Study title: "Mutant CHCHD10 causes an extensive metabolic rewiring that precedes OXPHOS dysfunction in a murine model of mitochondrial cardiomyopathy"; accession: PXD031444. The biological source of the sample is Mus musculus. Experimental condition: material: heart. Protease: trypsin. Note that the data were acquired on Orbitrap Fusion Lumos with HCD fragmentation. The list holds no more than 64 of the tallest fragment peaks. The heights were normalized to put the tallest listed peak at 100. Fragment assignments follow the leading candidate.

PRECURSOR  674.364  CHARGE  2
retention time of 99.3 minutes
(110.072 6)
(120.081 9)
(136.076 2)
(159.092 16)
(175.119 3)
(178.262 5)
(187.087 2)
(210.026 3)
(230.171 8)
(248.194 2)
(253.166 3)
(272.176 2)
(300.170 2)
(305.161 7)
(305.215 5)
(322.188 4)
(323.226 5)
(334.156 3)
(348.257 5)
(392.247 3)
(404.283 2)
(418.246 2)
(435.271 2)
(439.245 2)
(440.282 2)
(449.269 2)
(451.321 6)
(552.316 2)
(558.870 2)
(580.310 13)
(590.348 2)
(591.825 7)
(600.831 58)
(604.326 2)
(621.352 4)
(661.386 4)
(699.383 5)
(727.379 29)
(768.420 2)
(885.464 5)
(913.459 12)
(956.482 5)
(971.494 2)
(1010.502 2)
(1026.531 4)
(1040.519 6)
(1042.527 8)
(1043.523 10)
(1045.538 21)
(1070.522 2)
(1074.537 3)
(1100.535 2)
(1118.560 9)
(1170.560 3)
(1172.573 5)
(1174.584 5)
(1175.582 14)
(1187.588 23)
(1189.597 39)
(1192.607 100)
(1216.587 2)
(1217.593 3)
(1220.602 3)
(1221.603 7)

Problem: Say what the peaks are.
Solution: 322.188 (y2), 435.271 (y3), 621.352 (y4), 768.420 (y5), 956.482 (y7), 392.247 (b1), 449.269 (b2), 580.310 (b3), 727.379 (b4), 913.459 (b5), 591.825 (b7++), 305.161 (y2-NH3), 418.246 (y3-NH3), 604.326 (y4-NH3), 552.316 (a3), 699.383 (a4), 885.464 (a5), 120.081 (F immonium), 159.092 (W immonium), 305.215 (whole tag)

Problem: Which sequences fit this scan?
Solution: [TMTpro]-SGMFWLRF (99%)

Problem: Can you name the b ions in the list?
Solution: b1, b2, b3, b4, b5 and b7.

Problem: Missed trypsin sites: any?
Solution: 1 missed: after R7.

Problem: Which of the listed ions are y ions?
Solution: y2, y3, y4, y5 and y7.